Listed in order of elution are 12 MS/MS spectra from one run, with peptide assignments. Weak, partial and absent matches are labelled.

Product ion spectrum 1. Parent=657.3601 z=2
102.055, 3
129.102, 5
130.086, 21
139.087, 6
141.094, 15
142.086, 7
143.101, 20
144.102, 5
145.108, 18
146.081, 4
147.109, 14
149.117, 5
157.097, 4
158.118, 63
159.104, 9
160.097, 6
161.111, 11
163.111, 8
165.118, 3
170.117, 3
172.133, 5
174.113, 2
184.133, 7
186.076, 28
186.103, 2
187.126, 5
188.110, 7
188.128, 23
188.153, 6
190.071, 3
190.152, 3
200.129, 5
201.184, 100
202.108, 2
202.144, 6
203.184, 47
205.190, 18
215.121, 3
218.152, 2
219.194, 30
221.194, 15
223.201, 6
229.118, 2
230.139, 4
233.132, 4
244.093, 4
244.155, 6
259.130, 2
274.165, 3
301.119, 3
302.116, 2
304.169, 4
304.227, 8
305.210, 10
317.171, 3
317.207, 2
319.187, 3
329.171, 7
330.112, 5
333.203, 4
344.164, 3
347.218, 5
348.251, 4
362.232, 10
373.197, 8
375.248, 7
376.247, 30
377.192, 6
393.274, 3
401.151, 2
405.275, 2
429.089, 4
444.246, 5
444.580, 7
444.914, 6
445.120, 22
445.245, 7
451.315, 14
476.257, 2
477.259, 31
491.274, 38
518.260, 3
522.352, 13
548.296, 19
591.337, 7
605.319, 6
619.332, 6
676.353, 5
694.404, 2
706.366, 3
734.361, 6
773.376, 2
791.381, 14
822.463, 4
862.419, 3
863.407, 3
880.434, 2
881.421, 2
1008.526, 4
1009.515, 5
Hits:
- (itraq8)-GDAGEEK(itraq8) | 0.90
Annotation:
ion	m/z
b2	477.259
b3	548.296
y1	451.315
b1	362.232
whole tag	305.210
b5	734.361
b4	605.319
b6	863.407
immonium E	102.055
a5	706.366

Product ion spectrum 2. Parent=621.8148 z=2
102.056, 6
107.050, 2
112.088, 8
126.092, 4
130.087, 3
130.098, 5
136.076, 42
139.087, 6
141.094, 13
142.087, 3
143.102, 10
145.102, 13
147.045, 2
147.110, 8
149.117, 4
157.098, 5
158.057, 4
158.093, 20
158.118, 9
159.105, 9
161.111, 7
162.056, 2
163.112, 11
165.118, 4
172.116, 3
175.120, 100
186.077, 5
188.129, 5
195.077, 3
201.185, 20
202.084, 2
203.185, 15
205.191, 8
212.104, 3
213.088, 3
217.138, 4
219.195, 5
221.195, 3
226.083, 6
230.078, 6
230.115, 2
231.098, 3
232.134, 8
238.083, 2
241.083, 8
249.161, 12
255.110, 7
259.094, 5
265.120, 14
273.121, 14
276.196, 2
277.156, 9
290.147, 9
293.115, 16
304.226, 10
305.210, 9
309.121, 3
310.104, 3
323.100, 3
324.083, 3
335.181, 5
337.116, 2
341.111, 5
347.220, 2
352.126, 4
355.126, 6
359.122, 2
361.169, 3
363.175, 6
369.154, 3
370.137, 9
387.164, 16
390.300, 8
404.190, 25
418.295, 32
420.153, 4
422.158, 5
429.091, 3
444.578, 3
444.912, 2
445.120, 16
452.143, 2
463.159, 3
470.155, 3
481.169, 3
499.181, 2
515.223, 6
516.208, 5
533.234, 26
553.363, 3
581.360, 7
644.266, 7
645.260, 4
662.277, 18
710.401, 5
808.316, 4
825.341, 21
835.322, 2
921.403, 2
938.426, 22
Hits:
- (itraq8)-IYEENDR | 0.99
Annotation:
ion	m/z
y1	175.120
immonium Y	136.076
b1	418.295
y4	533.234
y3	404.190
y6	825.341
y1-17	158.093
y5	662.277
y3-17	387.164
YE internal	293.115
YE-28 internal	265.120
y2-17	273.121
whole tag	305.210
y2	290.147
a1	390.300
EE-18 internal	241.083
immonium R-17	112.088
b2	581.360
y5-18	644.266
ND internal	230.078
y4-18	515.223
immonium E	102.056
EE internal	259.094
END-18 internal	341.111
y4-17	516.208
b3	710.401
YEE internal	422.158
y6-17	808.316
y5-18 13C	645.260
EE-28 internal	231.098
a2	553.363
ND-28 internal	202.084
END internal	359.122

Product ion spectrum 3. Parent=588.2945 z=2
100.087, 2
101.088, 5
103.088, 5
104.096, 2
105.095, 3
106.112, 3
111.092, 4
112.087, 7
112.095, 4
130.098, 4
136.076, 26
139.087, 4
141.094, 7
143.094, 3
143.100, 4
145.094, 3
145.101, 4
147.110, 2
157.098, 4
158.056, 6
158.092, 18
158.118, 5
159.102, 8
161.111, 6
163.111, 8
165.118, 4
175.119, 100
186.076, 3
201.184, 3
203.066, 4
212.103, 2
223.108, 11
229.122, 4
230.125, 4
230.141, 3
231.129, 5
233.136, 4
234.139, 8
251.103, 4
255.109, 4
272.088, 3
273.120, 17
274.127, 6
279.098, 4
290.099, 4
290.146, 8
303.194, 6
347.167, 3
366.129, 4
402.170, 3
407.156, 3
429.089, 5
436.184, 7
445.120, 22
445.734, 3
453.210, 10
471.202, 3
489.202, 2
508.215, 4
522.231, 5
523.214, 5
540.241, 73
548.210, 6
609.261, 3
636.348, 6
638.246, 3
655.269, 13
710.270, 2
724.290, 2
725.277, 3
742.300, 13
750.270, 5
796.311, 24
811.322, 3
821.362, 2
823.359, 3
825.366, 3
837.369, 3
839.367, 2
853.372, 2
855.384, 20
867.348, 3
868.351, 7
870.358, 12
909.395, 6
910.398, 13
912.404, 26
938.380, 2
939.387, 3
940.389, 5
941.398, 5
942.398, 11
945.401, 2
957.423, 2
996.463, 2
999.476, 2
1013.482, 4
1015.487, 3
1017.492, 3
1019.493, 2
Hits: no peptide assigned

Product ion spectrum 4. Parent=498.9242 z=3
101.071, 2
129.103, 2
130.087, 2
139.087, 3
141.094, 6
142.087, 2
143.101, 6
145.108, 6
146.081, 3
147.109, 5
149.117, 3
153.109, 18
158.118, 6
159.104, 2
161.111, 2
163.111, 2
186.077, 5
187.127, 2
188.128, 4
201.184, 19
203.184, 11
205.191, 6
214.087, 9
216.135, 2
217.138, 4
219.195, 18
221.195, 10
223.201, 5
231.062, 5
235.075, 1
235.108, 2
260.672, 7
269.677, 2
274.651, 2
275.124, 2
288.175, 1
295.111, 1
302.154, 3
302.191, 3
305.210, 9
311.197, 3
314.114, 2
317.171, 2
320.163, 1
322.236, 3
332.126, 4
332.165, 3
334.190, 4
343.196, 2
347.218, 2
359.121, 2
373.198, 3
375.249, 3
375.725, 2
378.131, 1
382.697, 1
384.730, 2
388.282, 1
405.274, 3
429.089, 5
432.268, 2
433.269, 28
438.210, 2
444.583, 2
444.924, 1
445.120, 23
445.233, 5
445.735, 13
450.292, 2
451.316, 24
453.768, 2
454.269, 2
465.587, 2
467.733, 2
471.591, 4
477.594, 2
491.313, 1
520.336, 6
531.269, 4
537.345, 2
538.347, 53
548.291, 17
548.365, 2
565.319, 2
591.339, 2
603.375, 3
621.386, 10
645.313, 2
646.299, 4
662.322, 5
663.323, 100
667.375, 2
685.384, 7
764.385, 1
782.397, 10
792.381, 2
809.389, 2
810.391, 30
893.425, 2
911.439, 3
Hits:
- (itraq8)-QDDFM(ox)SK(itraq8) | 0.90
Annotation:
ion	m/z
b3	663.323
y2	538.347
b4	810.391
b1	433.269
y1	451.316
b2	548.291
a4	782.397
y3-64	621.386
whole tag	305.210
y2-18^2+	260.672
y3	685.384
y2-18	520.336
DD internal	231.062
b3-17	646.299
b2-17	531.269
y3-18^2+	334.190
y3-64^2+	311.197
a1	405.274
y3-18	667.375
b3-18	645.313
y3^2+	343.196
b4-18	792.381
y2^2+	269.677
parent-64^3+	477.594
b5-64	893.425
immonium Q	101.071
M(ox)S internal	235.075
FM(ox) internal	295.111
DDF internal	378.131

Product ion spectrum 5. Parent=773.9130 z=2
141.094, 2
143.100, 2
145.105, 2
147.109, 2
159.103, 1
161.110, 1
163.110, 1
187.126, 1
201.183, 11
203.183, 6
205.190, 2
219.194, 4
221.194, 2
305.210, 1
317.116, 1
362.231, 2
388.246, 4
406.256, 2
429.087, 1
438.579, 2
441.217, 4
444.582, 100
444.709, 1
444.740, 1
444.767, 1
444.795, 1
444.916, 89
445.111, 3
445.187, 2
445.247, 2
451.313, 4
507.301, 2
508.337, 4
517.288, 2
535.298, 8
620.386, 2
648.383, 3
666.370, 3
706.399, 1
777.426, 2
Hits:
- (itraq8)-TEIEM(ox)DGK(itraq8) | 0.90
Annotation:
ion	m/z
b2	535.298
y1	451.313
y2	508.337
y5-18^2+	441.217
b3	648.383
b1	406.256
b2-18	517.288
b4	777.426
a3	620.386
a2	507.301
whole tag	305.210
y4-64	706.399

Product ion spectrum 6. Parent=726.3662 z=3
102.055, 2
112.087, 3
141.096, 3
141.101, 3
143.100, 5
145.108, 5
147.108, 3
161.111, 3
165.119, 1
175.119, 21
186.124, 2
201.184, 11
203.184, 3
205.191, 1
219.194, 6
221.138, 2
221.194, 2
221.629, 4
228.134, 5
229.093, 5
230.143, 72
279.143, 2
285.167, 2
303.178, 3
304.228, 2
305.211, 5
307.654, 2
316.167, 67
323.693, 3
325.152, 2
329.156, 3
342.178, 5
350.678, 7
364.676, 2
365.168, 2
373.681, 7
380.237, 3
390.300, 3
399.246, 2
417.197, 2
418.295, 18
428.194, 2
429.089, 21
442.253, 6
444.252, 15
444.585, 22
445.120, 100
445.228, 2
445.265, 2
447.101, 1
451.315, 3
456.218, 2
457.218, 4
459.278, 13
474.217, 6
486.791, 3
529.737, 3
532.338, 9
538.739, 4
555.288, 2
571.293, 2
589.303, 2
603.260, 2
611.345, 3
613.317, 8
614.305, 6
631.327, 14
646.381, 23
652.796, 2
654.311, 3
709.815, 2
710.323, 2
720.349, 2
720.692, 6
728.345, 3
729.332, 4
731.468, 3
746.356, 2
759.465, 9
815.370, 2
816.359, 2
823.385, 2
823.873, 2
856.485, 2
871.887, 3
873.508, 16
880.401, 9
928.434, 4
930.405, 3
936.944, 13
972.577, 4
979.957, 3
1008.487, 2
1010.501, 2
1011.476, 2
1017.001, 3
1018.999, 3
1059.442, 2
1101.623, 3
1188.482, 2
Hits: not identified

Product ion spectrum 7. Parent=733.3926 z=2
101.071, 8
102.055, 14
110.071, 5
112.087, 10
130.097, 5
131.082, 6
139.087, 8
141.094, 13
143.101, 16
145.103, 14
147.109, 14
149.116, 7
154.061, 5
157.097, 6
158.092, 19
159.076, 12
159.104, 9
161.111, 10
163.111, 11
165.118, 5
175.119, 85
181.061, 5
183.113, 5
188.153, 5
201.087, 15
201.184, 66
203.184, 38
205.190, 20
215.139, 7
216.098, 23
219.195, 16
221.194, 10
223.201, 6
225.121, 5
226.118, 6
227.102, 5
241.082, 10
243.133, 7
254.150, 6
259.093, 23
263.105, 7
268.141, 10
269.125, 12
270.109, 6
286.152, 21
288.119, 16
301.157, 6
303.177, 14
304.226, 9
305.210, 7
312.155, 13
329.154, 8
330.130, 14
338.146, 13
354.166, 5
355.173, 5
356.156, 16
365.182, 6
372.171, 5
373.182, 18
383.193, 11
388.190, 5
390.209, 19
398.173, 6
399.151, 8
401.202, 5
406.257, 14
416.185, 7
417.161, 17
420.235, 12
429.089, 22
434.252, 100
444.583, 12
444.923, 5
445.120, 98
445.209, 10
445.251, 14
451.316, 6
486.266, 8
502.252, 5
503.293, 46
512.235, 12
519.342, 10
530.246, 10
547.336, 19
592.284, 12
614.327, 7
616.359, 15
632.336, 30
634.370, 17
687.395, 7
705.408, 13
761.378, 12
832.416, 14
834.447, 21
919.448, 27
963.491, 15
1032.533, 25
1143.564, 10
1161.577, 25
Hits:
- (itraq8)-ELSAEELSQR | 0.99
Annotation:
ion	m/z
b1	434.252
y1	175.119
y4	503.293
y5	632.336
y8	919.448
y9	1032.533
b5	834.447
y2-17	286.152
b2	547.336
y3	390.209
y1-17	158.092
y3-17	373.182
SAEE internal	417.161
b3	634.370
SAE internal	288.119
b6	963.491
b3-18	616.359
immonium E	102.055
a1	406.257
y2	303.177
y7	832.416
AEE internal	330.130
b4	705.408
y6	761.378
a2	519.342
immonium R-17	112.087
immonium Q	101.071
y4-17	486.266
whole tag	305.210
y5-18	614.327
b4-18	687.395
SAE-18 internal	270.109
EEL internal	372.171
EEL-18 internal	354.166
LSAE internal	401.202

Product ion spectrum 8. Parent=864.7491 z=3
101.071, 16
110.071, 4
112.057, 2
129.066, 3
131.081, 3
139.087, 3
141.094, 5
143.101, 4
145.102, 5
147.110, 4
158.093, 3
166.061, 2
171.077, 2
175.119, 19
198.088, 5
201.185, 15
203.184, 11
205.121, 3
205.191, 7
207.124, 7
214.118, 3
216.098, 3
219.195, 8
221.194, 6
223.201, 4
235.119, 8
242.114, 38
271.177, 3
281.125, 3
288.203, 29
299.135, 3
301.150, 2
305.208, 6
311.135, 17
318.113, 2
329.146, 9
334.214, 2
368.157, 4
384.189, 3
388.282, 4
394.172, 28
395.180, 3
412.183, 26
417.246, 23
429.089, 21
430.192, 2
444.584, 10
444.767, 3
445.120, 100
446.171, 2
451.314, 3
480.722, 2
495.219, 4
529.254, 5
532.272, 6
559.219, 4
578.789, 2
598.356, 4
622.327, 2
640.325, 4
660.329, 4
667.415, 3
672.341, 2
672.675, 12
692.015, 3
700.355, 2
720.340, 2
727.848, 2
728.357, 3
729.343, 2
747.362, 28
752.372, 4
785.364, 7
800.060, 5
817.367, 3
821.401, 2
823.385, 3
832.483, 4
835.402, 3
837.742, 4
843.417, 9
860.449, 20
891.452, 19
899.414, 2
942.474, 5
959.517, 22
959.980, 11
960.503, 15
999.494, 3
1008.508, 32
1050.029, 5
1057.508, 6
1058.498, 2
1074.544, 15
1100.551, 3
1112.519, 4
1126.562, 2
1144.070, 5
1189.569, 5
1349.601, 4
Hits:
- (ac)-AQSTM(ox)PHK(itraq8)C(cam)DDVLSQDELR | 0.99
Annotation:
ion	m/z
b2	242.114
y14^2+	1008.508
y2	288.203
y6	747.362
b4-18	412.183
y3	417.246
y8	959.517
y7	860.449
y12^2+	891.452
y1	175.119
b3-18	311.135
immonium Q	101.071
y9	1074.544
y13^2+	959.980
y7-17	843.417
b3	329.146
PH internal	235.119
PH-28 internal	207.124
y9-17	1057.508
whole tag	305.208
y4	532.272
PHK(itraq8)C(cam)D internal	942.474
y10	1189.569
QS-18 internal	198.088
immonium H	110.071
y5	660.329
b5-18	559.219
y11	1349.601
a2	214.118
b11^2+	817.367
y2-17	271.177
QS internal	216.098
y1-17	158.093
PHK(itraq8) internal	667.415
K(itraq8)C(cam)DD internal	823.385
a3	301.150
b4	430.192
y9-17 13C	1058.498
b8^2+	622.327

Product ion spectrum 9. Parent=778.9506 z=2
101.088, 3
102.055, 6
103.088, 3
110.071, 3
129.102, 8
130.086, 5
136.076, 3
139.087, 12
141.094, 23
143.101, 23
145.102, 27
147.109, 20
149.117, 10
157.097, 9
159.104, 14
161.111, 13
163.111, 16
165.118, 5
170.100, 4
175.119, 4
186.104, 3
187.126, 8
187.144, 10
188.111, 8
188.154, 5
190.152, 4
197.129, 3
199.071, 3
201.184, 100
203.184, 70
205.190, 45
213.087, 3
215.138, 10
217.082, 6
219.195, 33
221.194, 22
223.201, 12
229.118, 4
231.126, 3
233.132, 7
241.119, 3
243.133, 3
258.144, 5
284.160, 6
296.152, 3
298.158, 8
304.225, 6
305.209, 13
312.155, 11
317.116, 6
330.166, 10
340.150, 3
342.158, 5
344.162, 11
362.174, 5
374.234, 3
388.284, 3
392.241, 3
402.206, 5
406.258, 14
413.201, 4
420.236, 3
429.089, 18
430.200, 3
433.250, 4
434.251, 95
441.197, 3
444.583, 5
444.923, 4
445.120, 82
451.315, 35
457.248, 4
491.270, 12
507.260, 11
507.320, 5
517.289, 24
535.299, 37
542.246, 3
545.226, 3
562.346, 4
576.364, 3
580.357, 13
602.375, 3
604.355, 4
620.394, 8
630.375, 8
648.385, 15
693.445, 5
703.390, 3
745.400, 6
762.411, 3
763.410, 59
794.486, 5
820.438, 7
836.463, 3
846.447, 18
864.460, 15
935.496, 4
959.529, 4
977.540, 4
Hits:
- (itraq8)-ETLDTLEK(itraq8) | 0.99
Annotation:
ion	m/z
b1	434.251
b4	763.410
b2	535.299
y1	451.315
b2-18	517.289
b5-18	846.447
b3	648.385
b5	864.460
a1	406.258
whole tag	305.209
y2	580.357
TLD-18 internal	312.155
TLD internal	330.166
a3	620.394
b3-18	630.375
immonium E	102.055
b4-18	745.400
y3	693.445
y4	794.486
y2-18	562.346
b6-18	959.529
b6	977.540
a5	836.463

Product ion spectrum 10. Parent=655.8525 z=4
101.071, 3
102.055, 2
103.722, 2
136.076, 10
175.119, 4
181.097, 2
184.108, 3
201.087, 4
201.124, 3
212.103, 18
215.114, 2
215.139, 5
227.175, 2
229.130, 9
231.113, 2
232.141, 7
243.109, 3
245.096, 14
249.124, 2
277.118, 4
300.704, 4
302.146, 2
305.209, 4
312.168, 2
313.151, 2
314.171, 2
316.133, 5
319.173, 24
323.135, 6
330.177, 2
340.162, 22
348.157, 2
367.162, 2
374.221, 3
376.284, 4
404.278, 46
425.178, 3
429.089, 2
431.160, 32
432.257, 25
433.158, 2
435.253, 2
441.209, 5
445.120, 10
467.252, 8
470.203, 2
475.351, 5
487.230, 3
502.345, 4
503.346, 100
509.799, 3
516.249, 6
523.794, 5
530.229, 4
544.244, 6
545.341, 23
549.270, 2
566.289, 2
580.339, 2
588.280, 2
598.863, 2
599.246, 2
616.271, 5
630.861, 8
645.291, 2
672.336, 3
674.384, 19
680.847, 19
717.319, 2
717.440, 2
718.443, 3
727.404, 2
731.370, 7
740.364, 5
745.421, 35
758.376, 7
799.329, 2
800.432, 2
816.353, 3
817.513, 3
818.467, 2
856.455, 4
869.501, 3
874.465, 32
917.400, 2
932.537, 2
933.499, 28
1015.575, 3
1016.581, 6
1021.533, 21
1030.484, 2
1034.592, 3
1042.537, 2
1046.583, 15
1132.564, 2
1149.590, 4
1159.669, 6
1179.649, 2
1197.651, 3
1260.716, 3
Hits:
- (itraq8)-VVPM(ox)ADIITPNQFEAELLSGR | 0.99
Annotation:
ion	m/z
b2	503.346
b1	404.278
y7	745.421
PM(ox)AD internal	431.160
y8	874.465
b6	933.499
y4	432.257
y3	319.173
y5	545.341
PNQ internal	340.162
y9	1021.533
y12^2+	680.847
y6	674.384
PN internal	212.103
b7	1046.583
PM(ox) internal	245.096
y2	232.141
y13^2+	731.370
PM(ox)ADI internal	544.244
b8	1159.669
a2	475.351
TPNQ internal	441.209
PM(ox)A internal	316.133
PNQFE internal	616.271
IT internal	215.139
a1	376.284
y8-18	856.455
EA internal	201.087
y1	175.119
FE internal	277.118
y10	1149.590
whole tag	305.209
b6-64	869.501
y12-17^2+	672.336
PNQF internal	487.230
LS internal	201.124
b9	1260.716
immonium Q	101.071
NQ internal	243.109
PN-28 internal	184.108
y10-18^2+	566.289
immonium E	102.055
y3-17	302.146
y10-17	1132.564
II internal	227.175
FE-28 internal	249.124
y2-17	215.114
TPN internal	313.151
AEL internal	314.171
y7-18	727.404
FEA internal	348.157

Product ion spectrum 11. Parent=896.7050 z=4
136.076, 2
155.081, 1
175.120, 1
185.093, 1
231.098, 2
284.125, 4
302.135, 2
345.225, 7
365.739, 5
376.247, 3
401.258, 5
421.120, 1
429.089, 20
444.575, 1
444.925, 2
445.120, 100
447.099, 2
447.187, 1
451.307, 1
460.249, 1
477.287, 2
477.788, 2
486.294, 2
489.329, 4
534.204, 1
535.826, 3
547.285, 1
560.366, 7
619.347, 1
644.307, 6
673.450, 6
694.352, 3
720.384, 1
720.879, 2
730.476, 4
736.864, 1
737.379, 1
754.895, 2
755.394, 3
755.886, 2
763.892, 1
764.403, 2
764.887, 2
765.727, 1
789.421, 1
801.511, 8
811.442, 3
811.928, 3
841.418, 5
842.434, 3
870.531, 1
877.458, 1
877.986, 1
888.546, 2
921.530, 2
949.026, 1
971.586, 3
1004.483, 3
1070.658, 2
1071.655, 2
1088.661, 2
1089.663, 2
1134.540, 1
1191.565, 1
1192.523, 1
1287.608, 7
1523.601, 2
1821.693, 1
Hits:
- (itraq8)-ALALGASTVM(ox)M(ox)GSLLAATTEAPGEYFFSDGIR | 0.99
Annotation:
ion	m/z
b6	801.511
y3	345.225
b3	560.366
y11	1287.608
y11^2+	644.307
b4	673.450
y7	841.418
PGE internal	284.125
b5	730.476
b2	489.329
b1	376.247
b8-18	971.586
y8	1004.483
y6	694.352
y7 13C	842.434
b9-18 13C	1071.655
b9-18	1070.658
b7	888.546
b9 13C	1089.663
immonium Y	136.076
b9	1088.661
TEA internal	302.135
PGEY internal	447.187
y5	547.285
y4	460.249
y1	175.120
b7-18	870.531

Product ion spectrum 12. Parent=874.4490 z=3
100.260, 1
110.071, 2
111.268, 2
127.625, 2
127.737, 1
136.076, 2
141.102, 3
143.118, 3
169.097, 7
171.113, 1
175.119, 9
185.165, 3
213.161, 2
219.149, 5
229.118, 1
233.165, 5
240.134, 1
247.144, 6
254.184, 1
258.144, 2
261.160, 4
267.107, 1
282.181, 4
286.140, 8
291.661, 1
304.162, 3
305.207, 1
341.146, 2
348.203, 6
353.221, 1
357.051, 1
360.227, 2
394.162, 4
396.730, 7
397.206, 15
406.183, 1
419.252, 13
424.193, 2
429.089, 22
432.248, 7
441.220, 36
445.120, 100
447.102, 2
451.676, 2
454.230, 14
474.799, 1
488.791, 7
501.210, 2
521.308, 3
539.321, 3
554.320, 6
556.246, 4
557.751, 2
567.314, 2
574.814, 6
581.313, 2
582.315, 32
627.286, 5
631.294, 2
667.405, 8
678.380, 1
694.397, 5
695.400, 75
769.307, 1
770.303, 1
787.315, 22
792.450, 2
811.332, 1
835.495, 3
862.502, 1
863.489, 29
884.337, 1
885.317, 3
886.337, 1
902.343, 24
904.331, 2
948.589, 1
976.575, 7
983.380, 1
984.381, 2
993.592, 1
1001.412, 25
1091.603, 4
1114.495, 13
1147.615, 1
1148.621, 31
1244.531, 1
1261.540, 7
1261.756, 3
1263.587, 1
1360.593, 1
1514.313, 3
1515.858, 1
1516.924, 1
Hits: not identified

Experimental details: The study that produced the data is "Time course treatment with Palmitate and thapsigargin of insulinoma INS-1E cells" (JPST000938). The origin of the sample is Rattus rattus. Rat INS-1E insulinoma cells were treated with palmitate or thapsigargin over a time course (0, 4, 16, 24 h) in biological duplicate, each set labelled with iTRAQ 8-plex. The study maps the beta-cell proteome response to lipotoxicity and ER stress. Recorded for this sample: material: INS-1E insulinoma cells; strain: INS-1E. The peptides come from proteins digested with trypsin. The instrument was LTQ Orbitrap Velos, and the fragmentation method was HCD.